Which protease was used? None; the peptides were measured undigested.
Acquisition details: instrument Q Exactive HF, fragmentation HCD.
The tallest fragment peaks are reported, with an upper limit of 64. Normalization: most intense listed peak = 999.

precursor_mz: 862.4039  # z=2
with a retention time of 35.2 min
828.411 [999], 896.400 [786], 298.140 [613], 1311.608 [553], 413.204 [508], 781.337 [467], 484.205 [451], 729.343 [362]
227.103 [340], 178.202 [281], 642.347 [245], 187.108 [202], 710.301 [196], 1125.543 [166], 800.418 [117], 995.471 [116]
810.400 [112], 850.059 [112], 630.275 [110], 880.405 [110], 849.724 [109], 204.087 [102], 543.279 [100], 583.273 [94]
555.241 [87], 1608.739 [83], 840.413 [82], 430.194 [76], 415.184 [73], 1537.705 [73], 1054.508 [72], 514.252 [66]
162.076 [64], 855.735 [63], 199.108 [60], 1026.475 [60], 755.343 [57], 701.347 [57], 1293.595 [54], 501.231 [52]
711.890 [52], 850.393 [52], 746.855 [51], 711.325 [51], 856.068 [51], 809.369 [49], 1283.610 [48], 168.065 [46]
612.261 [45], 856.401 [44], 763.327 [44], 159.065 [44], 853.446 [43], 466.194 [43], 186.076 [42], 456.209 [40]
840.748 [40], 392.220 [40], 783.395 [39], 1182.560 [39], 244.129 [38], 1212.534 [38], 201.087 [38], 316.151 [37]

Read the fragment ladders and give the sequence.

A precursor at m/z 862.4039 with charge 2+ means a neutral mass of 1722.793 Da.

Start at 19.018 (water plus a proton) and follow the y series from the C-terminus:
y2 187.108: +168.090 = tentatively A + P, order unknown
y3 316.151: +129.043 = E
y4 413.204: +97.053 = P
y 896.400: +483.196 = an unread stretch
y 995.471: +99.071 = V
Last y ion to MH+: 728.33 = an unread stretch

b series, read from the N-terminus, beginning at a proton (1.007):
b 430.194: +429.187 = an unread stretch
b 501.231: +71.037 = A
b 630.275: +129.044 = E
b 729.343: +99.068 = V
b 828.411: +99.068 = V
b 1054.508: +226.097 = tentatively E + P, order unknown
b 1125.543: +71.035 = A
b 1182.560: +57.017 = G
b 1311.608: +129.048 = E
b 1537.705: +226.097 = tentatively E + P, order unknown
b 1608.739: +71.034 = A
Step from the last b ion to MH+ less water: 97.05 = P

What the steps support is <429.187>AEVV<226.097>AGEPEAP; they leave the rest open.

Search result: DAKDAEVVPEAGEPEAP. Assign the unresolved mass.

429.187: DAKD, 429.186 by calculation
226.097: PE, 226.095 by calculation
Its calculated mass is 1722.795 Da, and the precursor gives 1722.793.

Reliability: confident, 98%
Annotation: b8 828.41 | y9 896.40 | b3-NH3 298.14 | b13 1311.61 | y4 413.20 | y8-H2O 781.34 | b5-NH3 484.21 | b7 729.34 | int. PE 227.10 | y2 187.11 | b11 1125.54 | a8 800.42 | y10 995.47 | b8-H2O 810.40 | b6 630.28 | b12-NH3 2+ 583.27 | b16 1608.74 | b4 430.19 | int. DAEV 415.18 | b15 1537.71 | b10 1054.51 | int. PE-CO 199.11 | a7 701.35 | b13-H2O 1293.60 | b5 501.23 | b7-H2O 711.33 | a13 1283.61 | b6-H2O 612.26 | b12 1182.56 | int. KD 244.13 | int. AE 201.09 | y3 316.15